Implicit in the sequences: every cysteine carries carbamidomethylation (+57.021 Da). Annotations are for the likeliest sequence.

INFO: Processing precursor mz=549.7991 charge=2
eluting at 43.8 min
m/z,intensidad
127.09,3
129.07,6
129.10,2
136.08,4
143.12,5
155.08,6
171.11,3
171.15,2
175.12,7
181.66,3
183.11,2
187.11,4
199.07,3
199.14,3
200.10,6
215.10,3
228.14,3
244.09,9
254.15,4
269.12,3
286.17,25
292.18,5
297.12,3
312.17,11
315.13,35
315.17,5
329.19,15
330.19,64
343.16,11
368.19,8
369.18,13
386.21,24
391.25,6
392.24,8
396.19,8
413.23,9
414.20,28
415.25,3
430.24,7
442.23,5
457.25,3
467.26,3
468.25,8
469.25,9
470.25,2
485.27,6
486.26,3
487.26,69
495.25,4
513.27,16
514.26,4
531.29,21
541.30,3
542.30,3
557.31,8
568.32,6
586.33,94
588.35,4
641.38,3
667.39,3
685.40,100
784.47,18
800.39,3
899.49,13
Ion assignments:
127.09 PG-28 internal
129.07 b2
155.08 PG internal
171.15 VV-28 internal
175.12 y1
187.11 DV-28 internal
199.14 VV internal
200.10 b3
215.10 DV internal
244.09 GAD internal
297.12 b4-18
312.17 y3-17
315.13 b4
329.19 y3
343.16 GADV internal
386.21 a5
396.19 b5-18
414.20 b5
430.24 y4
469.25 y5-18
485.27 a6
487.26 y5
513.27 b6
568.32 y6-18
586.33 y6
667.39 y7-18
685.40 y7
784.47 y8
899.49 y9
Candidate: AGADVVVGTPGR [confident, 99%]
PTMs: none | Formula: C46H79N15O16 | Theoretical neutral mass: 1097.5829 Da | Mass error: +0.7 ppm | Matched intensity: 67% | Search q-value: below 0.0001 | Measured neutral mass: 1097.584 Da

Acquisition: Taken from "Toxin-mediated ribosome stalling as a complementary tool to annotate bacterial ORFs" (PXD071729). This one is from Mycobacterium tuberculosis H37Rv. Protein cleavage by trypsin. Instrument | Orbitrap Eclipse.